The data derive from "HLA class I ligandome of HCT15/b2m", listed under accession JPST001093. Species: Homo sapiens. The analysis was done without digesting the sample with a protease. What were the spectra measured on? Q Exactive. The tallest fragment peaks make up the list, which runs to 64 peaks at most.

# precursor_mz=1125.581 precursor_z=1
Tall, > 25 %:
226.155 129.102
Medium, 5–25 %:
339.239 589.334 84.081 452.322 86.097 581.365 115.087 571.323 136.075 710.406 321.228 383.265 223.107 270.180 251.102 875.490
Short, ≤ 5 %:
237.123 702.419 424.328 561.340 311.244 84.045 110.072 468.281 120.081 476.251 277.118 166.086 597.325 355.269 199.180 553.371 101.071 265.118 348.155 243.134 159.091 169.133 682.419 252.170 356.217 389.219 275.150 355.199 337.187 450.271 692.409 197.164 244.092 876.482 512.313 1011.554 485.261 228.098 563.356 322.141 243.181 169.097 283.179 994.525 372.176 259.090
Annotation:
| m/z | ion |
|---|---|
| 166.086 | y1 +F |
| 875.490 | y7 |
| 251.102 | b2 +SY |
| 348.155 | b3 +P |
| 476.251 | b4 +K |
| 589.334 | b5 +I |
| 702.419 | b6 +I |
| 277.118 | y2-H2O |
| 571.323 | b5-H2O |
| 223.107 | a2 |
| 561.340 | a5 |
| 84.045 | immonium E-H2O |
| 84.081 | immonium K-NH3 |
| 86.097 | immonium L/I |
| 120.081 | immonium F |
| 136.075 | immonium Y |
Best candidate: SYPKIIEEF (99%)
Modifications: none | Elemental formula: C54H80N10O16 | Share of listed intensity explained: 28% | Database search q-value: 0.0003 | Taxon: Homo sapiens